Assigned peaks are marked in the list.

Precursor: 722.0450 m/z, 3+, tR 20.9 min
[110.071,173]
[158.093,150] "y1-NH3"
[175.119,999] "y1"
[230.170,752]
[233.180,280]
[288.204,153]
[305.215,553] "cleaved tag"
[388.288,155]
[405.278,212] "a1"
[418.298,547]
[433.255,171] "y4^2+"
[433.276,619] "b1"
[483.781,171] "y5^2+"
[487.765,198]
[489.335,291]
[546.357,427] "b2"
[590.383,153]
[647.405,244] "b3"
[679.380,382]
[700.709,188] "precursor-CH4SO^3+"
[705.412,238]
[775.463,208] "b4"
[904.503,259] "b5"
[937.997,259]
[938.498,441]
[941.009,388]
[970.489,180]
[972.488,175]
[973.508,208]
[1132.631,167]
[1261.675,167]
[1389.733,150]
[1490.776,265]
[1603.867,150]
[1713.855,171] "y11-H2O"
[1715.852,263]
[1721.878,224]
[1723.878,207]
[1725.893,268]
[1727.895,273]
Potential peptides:
1) [+304.2071]-QLTQEM[+15.9949]M[+15.9949]TEK[+304.2071]ER	0.99
PTMs: a TMTpro tag on the N-terminus, oxidation on M6, oxidation on M7 and a TMTpro tag on K10 | Chemical formula: C77[13C]14H156N20[15N]4O31S2 | Monoisotopic mass: 2163.1161 Da | Error: -1.3 ppm | Protein match: Kinectin (KTN1, Q86UP2) | Organism: Homo sapiens | Neutral mass: 2163.113 Da | Order not shown by the fragments: E9-E11

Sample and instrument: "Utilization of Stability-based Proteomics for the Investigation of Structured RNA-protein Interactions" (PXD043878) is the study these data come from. The sample was obtained from Homo sapiens. Sample conditions: strain: LNCaP; material: nuclear lysate. Protease: trypsin. Acquired on Orbitrap Exploris 480 with HCD.